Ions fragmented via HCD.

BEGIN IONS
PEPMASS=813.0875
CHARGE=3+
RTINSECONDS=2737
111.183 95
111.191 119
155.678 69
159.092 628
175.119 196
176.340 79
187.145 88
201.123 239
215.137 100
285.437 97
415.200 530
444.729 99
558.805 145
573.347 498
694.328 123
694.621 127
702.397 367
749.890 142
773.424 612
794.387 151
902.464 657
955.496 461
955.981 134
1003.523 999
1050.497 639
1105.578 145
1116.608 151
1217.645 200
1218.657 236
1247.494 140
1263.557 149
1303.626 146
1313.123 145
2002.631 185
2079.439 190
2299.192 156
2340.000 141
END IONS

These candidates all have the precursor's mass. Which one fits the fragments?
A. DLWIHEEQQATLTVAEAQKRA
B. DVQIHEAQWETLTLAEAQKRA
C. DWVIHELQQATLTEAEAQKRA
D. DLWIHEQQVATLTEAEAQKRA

DLWIHEQQVATLTEAEAQKRA (D). b and y ions that find a matching peak: 6 for A, 3 for B, 8 for C and 12 for D.

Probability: 99%
Peak assignments: immonium W (159.092); a(2) (201.123); b(3) (415.200); y(10)++ (558.805); y(5) (573.347); y(6) (702.397); y(14)-NH3++ (749.890); y(7) (773.424); b(6) (794.387); y(8) (902.464); y(17)++ (955.496); y(9) (1003.523); b(8) (1050.497); y(10) (1116.608); y(11) (1217.645); y(11) iso1 (1218.657); b(11)-H2O (1303.626)